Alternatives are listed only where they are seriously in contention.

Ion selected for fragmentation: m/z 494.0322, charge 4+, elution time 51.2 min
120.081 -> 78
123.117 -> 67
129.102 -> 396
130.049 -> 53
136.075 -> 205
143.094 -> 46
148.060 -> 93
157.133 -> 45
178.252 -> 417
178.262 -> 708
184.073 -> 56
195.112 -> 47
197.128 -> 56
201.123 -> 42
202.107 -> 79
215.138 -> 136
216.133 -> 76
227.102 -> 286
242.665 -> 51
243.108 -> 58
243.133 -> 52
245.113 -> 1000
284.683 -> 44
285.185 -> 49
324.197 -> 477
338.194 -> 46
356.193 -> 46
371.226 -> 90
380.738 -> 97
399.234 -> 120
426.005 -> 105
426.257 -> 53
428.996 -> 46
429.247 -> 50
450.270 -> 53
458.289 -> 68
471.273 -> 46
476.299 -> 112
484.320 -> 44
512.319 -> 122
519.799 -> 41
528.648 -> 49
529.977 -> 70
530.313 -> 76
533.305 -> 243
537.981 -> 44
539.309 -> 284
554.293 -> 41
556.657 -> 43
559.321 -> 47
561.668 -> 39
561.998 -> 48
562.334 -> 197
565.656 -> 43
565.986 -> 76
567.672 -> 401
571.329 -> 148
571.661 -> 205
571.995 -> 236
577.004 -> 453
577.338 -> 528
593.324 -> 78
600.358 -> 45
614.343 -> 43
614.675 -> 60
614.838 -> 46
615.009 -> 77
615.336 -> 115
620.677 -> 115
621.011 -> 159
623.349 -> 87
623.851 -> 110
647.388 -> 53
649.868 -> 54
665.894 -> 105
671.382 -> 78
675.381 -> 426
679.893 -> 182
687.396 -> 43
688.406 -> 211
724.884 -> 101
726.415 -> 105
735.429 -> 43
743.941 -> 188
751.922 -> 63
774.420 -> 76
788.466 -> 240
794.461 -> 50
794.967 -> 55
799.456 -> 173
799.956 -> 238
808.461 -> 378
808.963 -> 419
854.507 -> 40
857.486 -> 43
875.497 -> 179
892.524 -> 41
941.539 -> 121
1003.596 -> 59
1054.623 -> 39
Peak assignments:
130.049	y1-H2O
136.075	immonium Y
148.060	y1
201.123	internal-LS
215.138	a2
216.133	internal-SK
227.102	y2-H2O
243.108	internal-NQ
243.133	b2
245.113	y2
338.194	b5 2+
356.193	internal-NQL
371.226	internal-LKE
399.234	b3
429.247	b7-H2O 2+
484.320	a4
512.319	b4
539.309	b13 3+
559.321	b9 2+
577.004	b14 3+
577.338	b14 3+ isotope
593.324	y10 2+
614.343	b10-H2O 2+
614.838	b10-NH3 2+
615.336	y5
620.677	y15 3+
621.011	y15 3+ isotope
623.349	b10 2+
623.851	b10 2+ isotope
647.388	a5
649.868	y11 2+
671.382	b11-NH3 2+
675.381	b5
679.893	b11 2+
735.429	b12-NH3 2+
743.941	b12 2+
788.466	b6
799.456	b13-H2O 2+
799.956	b13-H2O 2+ isotope
808.461	b13 2+
808.963	b13 2+ isotope
857.486	b7-H2O
875.497	b7
1003.596	b8
Best hit: LERLYLSKNQLKELPE (confidence 0.99)
Modified residues: none
Precursor error: +0.2 ppm
Explained intensity: 53%
From protein: Decorin (DCN, P07585)
Location: 131-146
Taxon: Homo sapiens
Residues whose order the peaks leave open: none

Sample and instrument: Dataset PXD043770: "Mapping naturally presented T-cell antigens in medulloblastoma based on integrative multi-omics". The sample under study is from Homo sapiens. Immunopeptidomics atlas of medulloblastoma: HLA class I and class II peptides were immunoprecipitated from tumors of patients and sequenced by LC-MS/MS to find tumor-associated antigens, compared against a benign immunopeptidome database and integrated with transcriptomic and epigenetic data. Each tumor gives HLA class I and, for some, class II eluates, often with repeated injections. Conditions of this sample: material: brain tumor tissue; clinical group: medulloblastoma; extract: HLA class II immunoprecipitation (Tü39 and L243). Prep note: protease digestion skipped. Instrument: Orbitrap Fusion Lumos, HCD.